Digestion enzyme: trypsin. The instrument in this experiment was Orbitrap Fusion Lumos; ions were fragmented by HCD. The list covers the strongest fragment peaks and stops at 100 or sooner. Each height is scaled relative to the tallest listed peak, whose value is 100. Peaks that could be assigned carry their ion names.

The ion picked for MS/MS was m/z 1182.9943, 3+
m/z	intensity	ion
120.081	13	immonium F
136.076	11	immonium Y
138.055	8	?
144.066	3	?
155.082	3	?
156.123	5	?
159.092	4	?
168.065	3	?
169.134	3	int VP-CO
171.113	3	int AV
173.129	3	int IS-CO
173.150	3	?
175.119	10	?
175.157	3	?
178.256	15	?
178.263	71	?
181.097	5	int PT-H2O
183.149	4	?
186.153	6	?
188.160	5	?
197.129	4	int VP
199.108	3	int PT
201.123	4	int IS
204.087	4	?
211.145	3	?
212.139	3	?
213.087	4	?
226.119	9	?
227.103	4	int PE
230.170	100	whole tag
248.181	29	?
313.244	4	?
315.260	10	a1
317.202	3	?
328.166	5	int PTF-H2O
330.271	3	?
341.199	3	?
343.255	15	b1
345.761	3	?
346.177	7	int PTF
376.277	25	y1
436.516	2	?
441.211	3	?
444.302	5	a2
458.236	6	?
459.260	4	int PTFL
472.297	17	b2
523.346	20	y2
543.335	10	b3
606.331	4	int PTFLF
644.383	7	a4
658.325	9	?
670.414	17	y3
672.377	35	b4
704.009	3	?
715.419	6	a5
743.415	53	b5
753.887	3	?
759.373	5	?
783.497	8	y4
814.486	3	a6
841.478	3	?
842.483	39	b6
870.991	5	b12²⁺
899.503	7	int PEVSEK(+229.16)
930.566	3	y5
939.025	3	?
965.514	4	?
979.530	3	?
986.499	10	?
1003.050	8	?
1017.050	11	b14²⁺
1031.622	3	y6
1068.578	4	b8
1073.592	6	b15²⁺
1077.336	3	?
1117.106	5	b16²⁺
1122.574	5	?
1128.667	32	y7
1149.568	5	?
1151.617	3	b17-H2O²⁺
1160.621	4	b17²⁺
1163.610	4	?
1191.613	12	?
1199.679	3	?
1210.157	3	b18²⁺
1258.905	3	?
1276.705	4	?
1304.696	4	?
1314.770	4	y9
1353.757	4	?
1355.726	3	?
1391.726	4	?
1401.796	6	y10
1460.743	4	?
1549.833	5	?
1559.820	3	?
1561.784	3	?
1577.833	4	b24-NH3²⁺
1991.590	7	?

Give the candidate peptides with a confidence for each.
(+229.16)-LEAEAVPEVSEK(+229.16)YEISSVPTFLFFK(+229.16) (firm)